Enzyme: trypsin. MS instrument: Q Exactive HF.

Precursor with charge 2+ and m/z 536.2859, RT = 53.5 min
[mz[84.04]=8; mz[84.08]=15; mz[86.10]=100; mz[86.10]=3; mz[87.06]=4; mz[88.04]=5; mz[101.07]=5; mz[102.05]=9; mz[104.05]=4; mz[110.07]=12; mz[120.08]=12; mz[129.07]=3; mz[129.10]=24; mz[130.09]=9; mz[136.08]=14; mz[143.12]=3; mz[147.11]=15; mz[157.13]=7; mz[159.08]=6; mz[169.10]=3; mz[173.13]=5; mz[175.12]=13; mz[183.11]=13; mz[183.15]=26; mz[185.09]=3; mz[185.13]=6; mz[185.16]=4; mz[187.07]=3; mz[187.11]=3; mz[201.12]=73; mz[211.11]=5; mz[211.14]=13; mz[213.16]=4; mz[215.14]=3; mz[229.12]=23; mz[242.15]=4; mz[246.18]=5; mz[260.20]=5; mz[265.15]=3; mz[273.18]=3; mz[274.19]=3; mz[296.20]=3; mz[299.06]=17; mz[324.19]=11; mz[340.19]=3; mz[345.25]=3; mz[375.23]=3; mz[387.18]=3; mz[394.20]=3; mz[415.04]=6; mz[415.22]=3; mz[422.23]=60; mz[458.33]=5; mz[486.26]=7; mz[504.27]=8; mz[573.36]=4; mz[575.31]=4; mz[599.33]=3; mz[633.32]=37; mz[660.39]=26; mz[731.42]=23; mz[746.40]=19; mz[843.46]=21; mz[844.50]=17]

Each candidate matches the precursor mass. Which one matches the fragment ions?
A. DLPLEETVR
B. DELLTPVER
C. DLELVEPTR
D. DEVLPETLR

Option: A; peptide: DLPLEETVR. Number of matched b and y ions: 9 for A, 1 for B, 4 for C and 1 for D.

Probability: 0.99
Labelled peaks:
175.12 y1
274.19 y2
375.23 y3
504.27 y4
633.32 y5
746.40 y6
843.46 y7
422.23 y7++
229.12 b2
211.11 b2-H2O
88.04 a1
201.12 a2
183.15 internal-LP-CO
211.14 internal-LP
340.19 internal-PLE
84.04 imm(E-H2O)
86.10 imm(L/I)
102.05 imm(E)
Probable second peptide in the scan: EVLASDLVVK (2+), giving y1 147.11, y2 246.18, y3 345.25, y5 573.36, y6 660.39, y7 731.42